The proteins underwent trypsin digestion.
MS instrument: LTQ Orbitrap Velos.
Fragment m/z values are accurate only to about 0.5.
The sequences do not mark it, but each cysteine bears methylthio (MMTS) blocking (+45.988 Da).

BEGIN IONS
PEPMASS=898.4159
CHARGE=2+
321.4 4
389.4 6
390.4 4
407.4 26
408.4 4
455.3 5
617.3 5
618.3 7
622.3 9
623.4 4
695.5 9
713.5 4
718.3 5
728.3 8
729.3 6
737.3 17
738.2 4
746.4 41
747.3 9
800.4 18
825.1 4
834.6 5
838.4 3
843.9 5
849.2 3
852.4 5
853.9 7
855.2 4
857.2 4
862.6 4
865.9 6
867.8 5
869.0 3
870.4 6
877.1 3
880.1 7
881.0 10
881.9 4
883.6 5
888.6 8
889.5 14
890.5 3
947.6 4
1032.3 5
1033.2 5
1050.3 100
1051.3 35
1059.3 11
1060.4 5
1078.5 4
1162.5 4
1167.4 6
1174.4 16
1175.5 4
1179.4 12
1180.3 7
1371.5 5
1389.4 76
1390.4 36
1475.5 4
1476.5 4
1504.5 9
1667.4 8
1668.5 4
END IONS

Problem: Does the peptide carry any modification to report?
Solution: None.

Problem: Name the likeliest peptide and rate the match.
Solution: KYDPLEPTDDATESSK (firm)

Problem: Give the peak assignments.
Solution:
407.4	b3
408.4	b3 13C
617.3	b5
622.3	y6
623.4	y6 13C
695.5	y13^2+
718.3	a6
728.3	b6-18
737.3	y7
738.2	y7 13C
746.4	b6
747.3	b6 13C
852.4	y8
889.5	parent-18^2+
1032.3	y10-18
1050.3	y10
1051.3	y10 13C
1059.3	b9
1060.4	b9 13C
1162.5	y11-17
1174.4	b10
1175.5	b10 13C
1179.4	y11
1180.3	y11 13C
1371.5	y13-18
1389.4	y13
1390.4	y13 13C
1475.5	b13
1476.5	b13 13C
1504.5	y14

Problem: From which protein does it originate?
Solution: U1-type domain-containing protein (BEMITA_LOCUS4704, A0A9P0A6X5), residues 602 to 617.

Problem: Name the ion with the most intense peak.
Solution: m/z 1050.3 is identified as y10, representing the last 10 residues (PTDDATESSK), charge 1+.